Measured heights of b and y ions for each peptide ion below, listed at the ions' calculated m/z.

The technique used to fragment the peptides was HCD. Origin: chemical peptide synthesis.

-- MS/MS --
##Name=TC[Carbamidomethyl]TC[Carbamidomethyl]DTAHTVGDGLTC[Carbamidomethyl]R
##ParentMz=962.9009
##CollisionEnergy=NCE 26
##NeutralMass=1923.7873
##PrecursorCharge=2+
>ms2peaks
606.303 (rel. 100) [y5]
778.351 (rel. 82) [y7]
978.467 (rel. 64) [y9]
1319.499 (rel. 57) [b12]
1115.526 (rel. 53) [y10]
832.362 (rel. 50) [y15^2+]
947.335 (rel. 43) [b8]
877.420 (rel. 35) [y8]
1147.451 (rel. 31) [b10]
1186.563 (rel. 25) [y11]
1048.382 (rel. 24) [b9]
638.191 (rel. 22) [b5]
1287.611 (rel. 22) [y12]
781.838 (rel. 19) [y14^2+]
436.197 (rel. 15) [y3]
912.377 (rel. 15) [y16^2+]
262.086 (rel. 14) [b2]
810.276 (rel. 7) [b7]
523.164 (rel. 5) [b4]
175.119 (rel. 4) [y1]

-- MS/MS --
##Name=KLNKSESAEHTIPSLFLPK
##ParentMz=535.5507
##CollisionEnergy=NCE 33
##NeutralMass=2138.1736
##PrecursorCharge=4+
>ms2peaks
244.166 (rel. 100) [y2]
613.312 (rel. 46) [b11^2+]
504.318 (rel. 37) [y4]
801.487 (rel. 35) [y7]
641.364 (rel. 27) [y11^2+]
401.247 (rel. 25) [y7^2+]
669.854 (rel. 23) [b12^2+]
147.113 (rel. 21) [y1]
357.250 (rel. 20) [y3]
562.788 (rel. 20) [b10^2+]
704.434 (rel. 19) [y6]
761.897 (rel. 12) [b14^2+]
617.402 (rel. 11) [y5]
720.398 (rel. 10) [y13^2+]
987.511 (rel. 9) [b9]
356.229 (rel. 8) [b3]
484.324 (rel. 6) [b4]
700.399 (rel. 6) [b6]
571.356 (rel. 5) [b5]
633.339 (rel. 5) [y17^3+]
718.381 (rel. 5) [b13^2+]
828.436 (rel. 5) [y15^2+]
252.663 (rel. 4) [y4^2+]
576.842 (rel. 4) [y10^2+]
787.431 (rel. 4) [b7]

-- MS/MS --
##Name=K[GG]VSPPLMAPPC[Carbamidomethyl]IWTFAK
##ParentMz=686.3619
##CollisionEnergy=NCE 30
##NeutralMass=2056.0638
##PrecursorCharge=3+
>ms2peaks
560.286 (rel. 100) [y9^2+]
736.435 (rel. 45) [b6]
1119.566 (rel. 37) [y9]
938.513 (rel. 24) [b8]
1022.513 (rel. 22) [y8]
511.760 (rel. 12) [y8^2+]
867.476 (rel. 12) [b7]
312.179 (rel. 8) [b5^2+]
147.113 (rel. 6) [y1]
526.298 (rel. 6) [b4]
652.345 (rel. 5) [y5]
925.460 (rel. 5) [y7]
429.246 (rel. 4) [b3]
434.241 (rel. 4) [b7^2+]
466.266 (rel. 4) [y4]
765.429 (rel. 4) [y6]
218.150 (rel. 3) [y2]
342.214 (rel. 3) [b2]
469.760 (rel. 3) [b8^2+]
1190.603 (rel. 3) [y10]
365.218 (rel. 2) [y3]
263.653 (rel. 1) [b4^2+]
368.721 (rel. 1) [b6^2+]
463.234 (rel. 1) [y7^2+]
595.805 (rel. 1) [y10^2+]
814.920 (rel. 1) [y14^2+]
1321.643 (rel. 1) [y11]

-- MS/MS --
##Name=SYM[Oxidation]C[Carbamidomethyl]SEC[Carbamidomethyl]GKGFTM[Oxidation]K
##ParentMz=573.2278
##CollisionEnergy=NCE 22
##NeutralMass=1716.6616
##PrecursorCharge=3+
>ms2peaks
734.290 (rel. 100) [y12^2+]
660.773 (rel. 44) [y11^2+]
251.103 (rel. 16) [b2]
580.757 (rel. 11) [y10^2+]
398.138 (rel. 4) [b3]
472.720 (rel. 4) [y8^2+]
537.241 (rel. 3) [y9^2+]
558.169 (rel. 2) [b4]
599.286 (rel. 2) [y5]
815.822 (rel. 2) [y13^2+]
392.705 (rel. 1) [y7^2+]

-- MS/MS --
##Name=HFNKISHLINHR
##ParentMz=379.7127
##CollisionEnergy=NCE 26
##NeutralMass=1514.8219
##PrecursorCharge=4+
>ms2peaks
426.221 (rel. 100) [y3]
432.727 (rel. 97) [b7^2+]
489.269 (rel. 79) [b8^2+]
438.744 (rel. 76) [y7^2+]
539.305 (rel. 50) [y4]
652.389 (rel. 41) [y5]
175.119 (rel. 34) [y1]
312.178 (rel. 32) [y2]
285.135 (rel. 28) [b2]
495.286 (rel. 26) [y8^2+]
395.228 (rel. 25) [y6^2+]
527.273 (rel. 22) [b4]
320.682 (rel. 19) [b5^2+]
326.698 (rel. 11) [y5^2+]
270.156 (rel. 10) [y4^2+]
460.262 (rel. 10) [y11^3+]
727.389 (rel. 10) [b6]
213.614 (rel. 9) [y3^2+]
399.178 (rel. 8) [b3]
330.526 (rel. 7) [y8^3+]
602.833 (rel. 7) [b10^2+]
156.593 (rel. 4) [y2^2+]
263.821 (rel. 3) [y6^3+]
411.239 (rel. 3) [y10^3+]
364.198 (rel. 2) [b6^2+]
616.355 (rel. 2) [y10^2+]

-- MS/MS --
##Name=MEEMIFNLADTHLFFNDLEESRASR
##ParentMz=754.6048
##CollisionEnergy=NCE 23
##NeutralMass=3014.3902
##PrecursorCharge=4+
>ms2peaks
794.721 (rel. 100) [y20^3+]
919.110 (rel. 61) [y23^3+]
832.415 (rel. 55) [y21^3+]
261.090 (rel. 51) [b2]
390.133 (rel. 34) [b3]
876.095 (rel. 34) [y22^3+]
745.698 (rel. 27) [y19^3+]
521.173 (rel. 18) [b4]
1004.480 (rel. 16) [y17^2+]
962.124 (rel. 12) [y24^3+]
669.989 (rel. 11) [y17^3+]
634.258 (rel. 9) [b5]
920.426 (rel. 9) [b15^2+]
607.967 (rel. 8) [y15^3+]
646.310 (rel. 8) [y16^3+]
707.684 (rel. 8) [y18^3+]
735.852 (rel. 8) [y12^2+]
968.961 (rel. 8) [y16^2+]
1191.577 (rel. 8) [y20^2+]
792.394 (rel. 7) [y13^2+]
911.448 (rel. 5) [y15^2+]
1061.022 (rel. 5) [y18^2+]
1118.043 (rel. 5) [y19^2+]
474.249 (rel. 4) [y8^2+]
860.924 (rel. 4) [y14^2+]
662.318 (rel. 3) [y11^2+]
574.285 (rel. 1) [y14^3+]
781.326 (rel. 1) [b6]